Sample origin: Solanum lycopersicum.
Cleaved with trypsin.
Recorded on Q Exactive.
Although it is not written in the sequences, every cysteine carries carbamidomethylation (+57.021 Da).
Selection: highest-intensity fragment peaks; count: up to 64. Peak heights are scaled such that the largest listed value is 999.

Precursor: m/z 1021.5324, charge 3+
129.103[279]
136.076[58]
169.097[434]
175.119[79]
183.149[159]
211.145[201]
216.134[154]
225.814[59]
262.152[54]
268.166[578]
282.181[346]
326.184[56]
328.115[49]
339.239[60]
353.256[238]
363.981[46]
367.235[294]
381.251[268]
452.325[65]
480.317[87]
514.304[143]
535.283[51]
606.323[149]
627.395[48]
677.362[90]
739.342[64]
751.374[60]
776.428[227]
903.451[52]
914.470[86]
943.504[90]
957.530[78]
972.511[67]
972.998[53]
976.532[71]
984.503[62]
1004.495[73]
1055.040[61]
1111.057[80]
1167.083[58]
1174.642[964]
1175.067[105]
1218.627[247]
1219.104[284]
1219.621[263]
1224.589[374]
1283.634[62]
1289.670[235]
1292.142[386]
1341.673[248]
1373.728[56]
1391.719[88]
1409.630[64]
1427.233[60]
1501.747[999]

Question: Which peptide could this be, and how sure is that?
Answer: IPAVVFSQNYVQSKPDDPTSIVAASSVSR
Chance of being right: 0.99

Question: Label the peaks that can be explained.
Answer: 136.08 [Y immonium]; 169.10 [int. PA]; 175.12 [y1]; 183.15 [a2]; 211.15 [b2]; 216.13 [int. SK]; 262.15 [y2]; 268.17 [int. PAV]; 282.18 [b3]; 328.12 [int. PDD]; 353.26 [a4]; 367.24 [int. PAVV]; 381.25 [b4]; 452.33 [a5]; 480.32 [b5]; 514.30 [int. PAVVF]; 535.28 [y5]; 606.32 [y6]; 627.40 [b6]; 677.36 [y7]; 751.37 [y15^2]; 776.43 [y8]; 914.47 [y18-17^2]; 972.51 [y19^2]; 976.53 [y10]; 984.50 [b18-18^2]; 1111.06 [y21^2]; 1174.64 [y12]; 1283.63 [y24-17^2]; 1289.67 [y13]; 1292.14 [y24^2]; 1341.67 [y25^2]; 1501.75 [y15]